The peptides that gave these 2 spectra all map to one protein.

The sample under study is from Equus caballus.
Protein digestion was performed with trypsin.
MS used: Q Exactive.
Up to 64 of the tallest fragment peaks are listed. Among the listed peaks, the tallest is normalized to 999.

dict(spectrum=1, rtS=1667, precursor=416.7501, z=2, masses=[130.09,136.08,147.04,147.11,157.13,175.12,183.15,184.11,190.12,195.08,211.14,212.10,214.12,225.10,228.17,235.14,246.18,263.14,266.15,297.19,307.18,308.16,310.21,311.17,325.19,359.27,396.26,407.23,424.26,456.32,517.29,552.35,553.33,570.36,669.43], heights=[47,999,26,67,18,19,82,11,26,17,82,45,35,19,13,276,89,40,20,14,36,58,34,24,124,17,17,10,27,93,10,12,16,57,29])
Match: YVNPIVK
Match confidence: high
Next best: none found
Labelled peaks: 136.08 [Imm-Y] | 235.14 [a2] | 325.19 [int(NPI)] | 456.32 [y4] | 246.18 [y2] | 211.14 [int(PI)] | 183.15 [int(PI-28)] | 147.11 [y1] | 570.36 [y5] | 130.09 [y1-17] | 212.10 [int(NP)] | 263.14 [b2] | 214.12 [int(VN)] | 310.21 [int(PIV)] | 669.43 [y6] | 424.26 [int(VNPI)] | 311.17 [int(VNP)] | 359.27 [y3] | 553.33 [y5-17] | 228.17 [y2-18] | 184.11 [int(NP-28)]

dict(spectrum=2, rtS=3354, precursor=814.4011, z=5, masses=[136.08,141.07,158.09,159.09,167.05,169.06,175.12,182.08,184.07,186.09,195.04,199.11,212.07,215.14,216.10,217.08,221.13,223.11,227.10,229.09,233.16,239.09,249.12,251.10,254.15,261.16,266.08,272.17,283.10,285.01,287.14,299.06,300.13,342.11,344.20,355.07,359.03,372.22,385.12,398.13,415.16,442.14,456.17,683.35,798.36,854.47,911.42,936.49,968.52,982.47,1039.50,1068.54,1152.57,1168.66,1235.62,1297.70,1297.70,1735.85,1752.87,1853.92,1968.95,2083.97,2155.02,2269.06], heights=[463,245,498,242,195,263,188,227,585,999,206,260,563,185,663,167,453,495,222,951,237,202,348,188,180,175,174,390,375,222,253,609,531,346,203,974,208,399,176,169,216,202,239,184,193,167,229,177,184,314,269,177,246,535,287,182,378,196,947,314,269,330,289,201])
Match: NNADVFHLAGLTFLTNANADDTPENDEPC(+57.02)KEILRPR
Match confidence: fairly high
Next best: none found
Labelled peaks: 186.09 [int(NA)] | 229.09 [b2] | 1752.87 [y14] | 216.10 [int(TN)] | 212.07 [b2-17] | 1168.66 [y9] | 300.13 [b3] | 158.09 [y1-17] | 221.13 [int(TF-28)] | 272.17 [y2] | 1297.70 [y10] | 283.10 [b3-17] | 249.12 [int(TF)] | 2083.97 [y17] | 982.47 [b9] | 1853.92 [y15] | 2155.02 [y18] | 1235.62 [b12-18] | 1968.95 [y16] | 1039.50 [b10] | 199.11 [int(TP)] | 287.14 [int(TNA)] | 1152.57 [b11] | 456.17 [int(PEND)] | 233.16 [int(FL-28)] | 911.42 [b8] | 227.10 [int(PE)] | 415.16 [b4] | 2269.06 [y19] | 1735.85 [y14-17] | 798.36 [b7] | 175.12 [y1] | 215.14 [int(LT)] | 261.16 [int(FL)] | 398.13 [b4-17] | 217.08 [int(DT)]

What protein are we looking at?
Complement C5 (C5, A0A9L0RMF3).